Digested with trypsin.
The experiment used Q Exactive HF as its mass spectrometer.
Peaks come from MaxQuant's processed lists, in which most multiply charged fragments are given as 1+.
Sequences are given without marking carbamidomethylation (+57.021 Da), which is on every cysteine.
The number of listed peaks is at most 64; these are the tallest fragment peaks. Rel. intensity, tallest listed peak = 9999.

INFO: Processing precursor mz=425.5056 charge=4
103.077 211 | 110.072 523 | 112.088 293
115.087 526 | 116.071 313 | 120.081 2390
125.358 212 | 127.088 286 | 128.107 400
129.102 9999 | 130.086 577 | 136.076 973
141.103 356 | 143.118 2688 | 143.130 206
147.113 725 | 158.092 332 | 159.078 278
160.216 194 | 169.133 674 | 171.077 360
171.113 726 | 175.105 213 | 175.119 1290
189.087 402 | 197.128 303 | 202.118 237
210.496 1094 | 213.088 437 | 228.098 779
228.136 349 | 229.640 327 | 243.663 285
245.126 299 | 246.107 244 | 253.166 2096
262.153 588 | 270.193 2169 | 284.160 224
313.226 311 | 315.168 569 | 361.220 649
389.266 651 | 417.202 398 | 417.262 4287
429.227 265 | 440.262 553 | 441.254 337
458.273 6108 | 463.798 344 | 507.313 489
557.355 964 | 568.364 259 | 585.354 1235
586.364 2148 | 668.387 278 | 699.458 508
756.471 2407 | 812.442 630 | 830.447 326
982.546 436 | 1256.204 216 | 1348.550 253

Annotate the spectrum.
112.088 is immonium R-NH3, 120.081 is immonium F, 127.088 is b2-NH3++, 143.118 is GI-CO internal, 158.092 is y1-NH3, 169.133 is PV-CO internal, 171.077 is TS-H2O internal, 171.113 is GI internal, 175.119 is y1, 189.087 is TS internal, 197.128 is PV internal, 228.098 is TSG-H2O internal, 228.136 is GIG internal, 229.640 is y4++, 245.126 is y2-NH3, 246.107 is TSG internal, 253.166 is b2-NH3, 262.153 is y2, 270.193 is b2, 284.160 is PVS internal, 315.168 is SGIG internal, 361.220 is y3, 389.266 is a3, 417.262 is b3, 440.262 is y4-H2O, 441.254 is y4-NH3, 458.273 is y4, 463.798 is y9++, 507.313 is y10++, 557.355 is a5, 568.364 is y5-H2O, 585.354 is b5, 586.364 is y5, 668.387 is b6-H2O, 699.458 is y6, 756.471 is y7, 812.442 is b8-H2O, 830.447 is b8, 982.546 is b10-H2O

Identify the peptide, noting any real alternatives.
IRFPATSGIGIKPVSR
Reliability: 99%

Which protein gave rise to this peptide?
Isocitrate dehydrogenase [NADP] (icd1, Q0K790), residues 188 to 203.

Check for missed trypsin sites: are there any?
The enzyme failed to cut after R2, giving a count of 1.

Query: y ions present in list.
y1, y2, y3, y4, y5, y6, y7, y9 and y10.

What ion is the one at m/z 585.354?
The signal at m/z 585.354 corresponds to b5, namely the first 5 residues (IRFPA), charge 1+.